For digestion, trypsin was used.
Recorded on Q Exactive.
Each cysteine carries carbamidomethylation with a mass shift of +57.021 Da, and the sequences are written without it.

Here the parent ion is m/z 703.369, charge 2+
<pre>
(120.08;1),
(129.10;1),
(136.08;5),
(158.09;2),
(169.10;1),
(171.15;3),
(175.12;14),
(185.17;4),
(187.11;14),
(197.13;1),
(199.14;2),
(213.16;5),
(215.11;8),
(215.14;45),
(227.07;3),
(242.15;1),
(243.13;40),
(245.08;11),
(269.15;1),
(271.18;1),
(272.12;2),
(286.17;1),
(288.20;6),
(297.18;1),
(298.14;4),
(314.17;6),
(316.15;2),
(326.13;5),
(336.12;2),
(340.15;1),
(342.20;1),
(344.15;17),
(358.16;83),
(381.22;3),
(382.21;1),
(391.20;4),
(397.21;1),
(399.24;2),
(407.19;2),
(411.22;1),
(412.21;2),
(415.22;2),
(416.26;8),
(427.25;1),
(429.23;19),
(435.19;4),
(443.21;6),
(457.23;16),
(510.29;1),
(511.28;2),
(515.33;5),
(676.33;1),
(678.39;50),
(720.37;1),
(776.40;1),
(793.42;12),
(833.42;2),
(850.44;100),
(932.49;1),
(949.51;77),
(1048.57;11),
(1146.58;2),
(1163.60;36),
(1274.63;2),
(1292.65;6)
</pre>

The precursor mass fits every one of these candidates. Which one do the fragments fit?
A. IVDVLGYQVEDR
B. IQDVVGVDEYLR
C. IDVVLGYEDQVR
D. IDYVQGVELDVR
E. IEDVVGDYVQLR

Result: E, IEDVVGDYVQLR.

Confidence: 99%
Peak annotations:
136.08: Imm-Y
158.09: y1-17
171.15: internal VV-28
175.12: y1
187.11: internal DV-28
199.14: internal VV
215.11: internal DV
215.14: a2
227.07: internal ED-18
242.15: internal QL
243.13: b2
245.08: internal ED
271.18: y2-17
272.12: internal VGD
288.20: y2
314.17: internal DVV
326.13: internal EDV-18
336.12: internal GDY
340.15: b3-18
344.15: internal EDV
358.16: b3
391.20: internal YVQ
397.21: y6^2+
399.24: y3-17
416.26: y3
429.23: a4
435.19: internal VGDY
443.21: internal EDVV
457.23: b4
515.33: y4
678.39: y5
776.40: y6-17
793.42: y6
833.42: y7-17
850.44: y7
932.49: y8-17
949.51: y8
1048.57: y9
1146.58: y10-17
1163.60: y10
1274.63: y11-18
1292.65: y11